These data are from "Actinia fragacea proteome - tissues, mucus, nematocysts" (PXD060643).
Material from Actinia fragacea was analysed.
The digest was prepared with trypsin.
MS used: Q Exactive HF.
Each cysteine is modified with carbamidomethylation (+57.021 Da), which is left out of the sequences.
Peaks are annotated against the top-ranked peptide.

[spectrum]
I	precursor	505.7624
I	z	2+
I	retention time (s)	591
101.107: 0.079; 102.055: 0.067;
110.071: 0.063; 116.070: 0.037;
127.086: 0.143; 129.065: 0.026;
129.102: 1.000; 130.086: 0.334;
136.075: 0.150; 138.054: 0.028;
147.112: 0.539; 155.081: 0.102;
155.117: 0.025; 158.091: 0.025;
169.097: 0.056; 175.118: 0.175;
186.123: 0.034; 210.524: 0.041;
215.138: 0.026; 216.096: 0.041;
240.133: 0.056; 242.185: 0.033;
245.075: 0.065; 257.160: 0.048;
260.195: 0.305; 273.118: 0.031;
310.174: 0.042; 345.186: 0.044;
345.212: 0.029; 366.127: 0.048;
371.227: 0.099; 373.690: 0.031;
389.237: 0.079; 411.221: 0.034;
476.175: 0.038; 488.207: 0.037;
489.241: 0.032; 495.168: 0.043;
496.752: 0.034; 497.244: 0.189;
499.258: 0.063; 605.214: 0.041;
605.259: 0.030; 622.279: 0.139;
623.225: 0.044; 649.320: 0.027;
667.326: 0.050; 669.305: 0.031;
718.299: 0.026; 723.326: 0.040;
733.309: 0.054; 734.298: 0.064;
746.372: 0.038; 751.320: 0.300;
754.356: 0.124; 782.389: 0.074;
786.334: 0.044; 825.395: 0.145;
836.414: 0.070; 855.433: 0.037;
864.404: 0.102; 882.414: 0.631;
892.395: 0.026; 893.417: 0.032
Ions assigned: 147.112 is y1 +K, 260.195 is y2 +I, 389.237 is y3 +E, 667.326 is y5 +YD, 754.356 is y6 +S, 825.395 is y7 +A, 882.414 is y8 +G, 186.123 is b2 +KG, 257.160 is b3 +A, 622.279 is b6 +SYD, 751.320 is b7 +E, 864.404 is b8 +I, 129.102 is y1-H2O, 130.086 is y1-NH3, 242.185 is y2-H2O, 371.227 is y3-H2O, 649.320 is y5-H2O, 169.097 is b2-NH3, 240.133 is b3-NH3, 489.241 is b5-H2O, 733.309 is b7-H2O, 734.298 is b7-NH3, 101.107 is a1, 723.326 is a7, 836.414 is a8, 496.752 is prec-H2O(2+), 497.244 is prec-NH3(2+), 129.065 is int(GA), 216.096 is int(GAS), 245.075 is int(DE), 366.127 is int(SYD), 495.168 is int(SYDE), 102.055 is Imm-E, 136.075 is Imm-Y
Best hit: KGASYDEIK (confidence 99%)
Modifications: none
Molecular formula: C44H71N11O16
Theoretical neutral mass: 1009.5080 Da
Precursor mass error: +2.2 ppm
Bonds covered: 7 of 8
Protein: Glyceraldehyde-3-phosphate dehydrogenase (LOC116300146, A0A6P8I9T7)
Location: 250-258
Order not fixed by the main ion series: Y5-D6